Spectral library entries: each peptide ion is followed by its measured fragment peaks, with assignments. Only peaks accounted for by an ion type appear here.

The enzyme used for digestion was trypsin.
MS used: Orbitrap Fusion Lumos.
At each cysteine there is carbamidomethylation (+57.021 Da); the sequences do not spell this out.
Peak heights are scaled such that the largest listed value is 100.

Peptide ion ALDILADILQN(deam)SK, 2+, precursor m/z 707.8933
129.102 5% "y1-H2O"
147.113 4% "y1"
157.134 30% "a2"
185.129 28% "b2"
199.181 4% "internal IL-CO"
201.124 19% "internal LD-CO"
227.176 6% "internal IL"
229.119 16% "internal LD"
234.145 23% "y2"
242.150 5% "internal LQ"
300.156 100% "b3"
342.203 15% "internal LDI"
349.173 22% "y3"
357.177 5% "internal LQN(deam)"
385.245 23% "a4"
413.240 39% "b4"
459.221 8% "y4-H2O"
460.206 16% "y4-NH3"
470.262 3% "internal DILQ"
477.231 12% "y4"
498.329 7% "a5"
526.324 10% "b5"
590.315 19% "y5"
703.398 12% "y6"
818.424 18% "y7"
871.456 4% "y8-H2O"
889.464 44% "y8"
984.541 3% "y9-H2O"
1002.546 33% "y9"
1115.634 6% "y10"
1230.654 14% "y11"
Confidence in the match: 99%

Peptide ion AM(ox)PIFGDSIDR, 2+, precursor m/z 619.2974
120.081 2% "Imm-F"
175.119 10% "y1"
183.149 21% "internal PI-CO"
211.144 8% "internal PI"
219.080 8% "b2"
273.120 1% "y2-NH3"
358.213 1% "internal PIF"
373.171 1% "internal GDSI"
490.263 15% "y4"
530.262 2% "internal PIFGD"
605.291 2% "y5"
662.311 16% "y6"
792.358 2% "y7-NH3"
809.381 61% "y7"
922.462 13% "y8"
1001.507 2% "y9-H2O"
1002.493 4% "y9-NH3"
1019.513 100% "y9"
Confidence in the match: 99%